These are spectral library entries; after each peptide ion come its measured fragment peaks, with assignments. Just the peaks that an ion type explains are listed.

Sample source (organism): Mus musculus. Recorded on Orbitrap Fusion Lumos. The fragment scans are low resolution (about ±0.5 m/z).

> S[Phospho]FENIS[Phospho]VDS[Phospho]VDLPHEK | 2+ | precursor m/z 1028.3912
129.1	14	y1-H2O
147.0	12	y1
217.2	15	b2-H3PO4
258.1	10	y2-H2O
286.9	14	a2
297.1	11	b2-H2O
315.1	25	b2
346.1	60	b3-H3PO4
413.2	46	y3
460.2	47	b4-H3PO4
461.1	10	b4-H3PO4 isotope
510.3	100	y4
511.2	27	y4 isotope
530.2	10	a4
573.4	24	b5-H3PO4
623.3	28	y5
738.2	16	y6
906.3	12	y8-H3PO4 or b15-H3PO4^2+
1021.3	22	y9-H3PO4
1022.2	10	y9-H3PO4 isotope
Estimated confidence: 99%

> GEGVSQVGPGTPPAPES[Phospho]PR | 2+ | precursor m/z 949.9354
187.1	29	b2
216.0	34	a3
226.1	23	b3-H2O
244.1	42	b3
272.2	92	y2
315.2	32	a4
545.1	32	y10^2+
567.3	37	y5-H3PO4
665.2	27	y5
832.4	100	y8-H3PO4
1087.4	27	y11-H3PO4
1088.4	30	y10
1144.4	47	y12-H3PO4
1145.5	26	y12-H3PO4 isotope
1243.6	32	y13-H3PO4
1244.5	20	y13-H3PO4 isotope
Estimated confidence: 99%